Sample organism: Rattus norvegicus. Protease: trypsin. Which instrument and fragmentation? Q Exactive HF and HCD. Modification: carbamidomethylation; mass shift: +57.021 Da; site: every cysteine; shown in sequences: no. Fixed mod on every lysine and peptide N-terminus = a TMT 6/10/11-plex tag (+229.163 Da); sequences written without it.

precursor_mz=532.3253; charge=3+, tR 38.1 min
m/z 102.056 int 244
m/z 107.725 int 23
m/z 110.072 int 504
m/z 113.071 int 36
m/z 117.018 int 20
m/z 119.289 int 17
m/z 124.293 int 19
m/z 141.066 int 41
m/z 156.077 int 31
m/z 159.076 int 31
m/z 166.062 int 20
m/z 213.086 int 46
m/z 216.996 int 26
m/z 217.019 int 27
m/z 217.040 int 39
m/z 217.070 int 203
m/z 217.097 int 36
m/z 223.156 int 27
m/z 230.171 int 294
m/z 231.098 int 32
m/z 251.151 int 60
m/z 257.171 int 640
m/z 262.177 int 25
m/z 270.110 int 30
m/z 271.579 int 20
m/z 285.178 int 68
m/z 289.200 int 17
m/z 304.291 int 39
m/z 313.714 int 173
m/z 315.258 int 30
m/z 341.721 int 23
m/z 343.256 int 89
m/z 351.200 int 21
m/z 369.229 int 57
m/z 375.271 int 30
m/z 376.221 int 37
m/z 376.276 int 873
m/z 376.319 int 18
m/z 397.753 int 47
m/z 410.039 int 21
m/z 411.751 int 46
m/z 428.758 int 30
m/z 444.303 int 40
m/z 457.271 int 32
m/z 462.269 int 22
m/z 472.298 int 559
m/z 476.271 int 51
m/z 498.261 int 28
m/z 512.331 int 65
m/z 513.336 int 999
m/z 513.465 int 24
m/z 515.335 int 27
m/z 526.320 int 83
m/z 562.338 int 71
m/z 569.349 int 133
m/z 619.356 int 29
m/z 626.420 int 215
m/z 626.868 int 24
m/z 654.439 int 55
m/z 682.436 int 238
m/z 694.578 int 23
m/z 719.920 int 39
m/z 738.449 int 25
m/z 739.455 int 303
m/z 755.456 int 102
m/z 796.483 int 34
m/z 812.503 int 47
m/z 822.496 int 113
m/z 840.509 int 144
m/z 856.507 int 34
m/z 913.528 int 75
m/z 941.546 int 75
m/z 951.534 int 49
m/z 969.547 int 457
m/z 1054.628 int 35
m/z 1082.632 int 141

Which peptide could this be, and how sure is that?
LEPLGTELHK [99%]

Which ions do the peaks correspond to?
* 102.056 = immonium E
* 110.072 = immonium H
* 141.066 = internal GT-H2O
* 159.076 = internal GT
* 213.086 = internal TE-H2O
* 223.156 = internal LH-CO
* 230.171 = intact tag
* 231.098 = internal TE
* 251.151 = internal LH
* 257.171 = y2++
* 313.714 = y3++
* 315.258 = a1
* 343.256 = b1
* 369.229 = y4-H2O++
* 376.276 = y1
* 428.758 = y5++
* 444.303 = a2
* 457.271 = y6++
* 472.298 = b2
* 513.336 = y2
* 526.320 = prec-H2O+++
* 562.338 = y8++
* 569.349 = b3
* 626.420 = y3
* 654.439 = a4
* 682.436 = b4
* 739.455 = b5
* 755.456 = y4
* 822.496 = b6-H2O
* 840.509 = b6
* 856.507 = y5
* 913.528 = y6
* 941.546 = a7
* 951.534 = b7-H2O
* 969.547 = b7
* 1082.632 = b8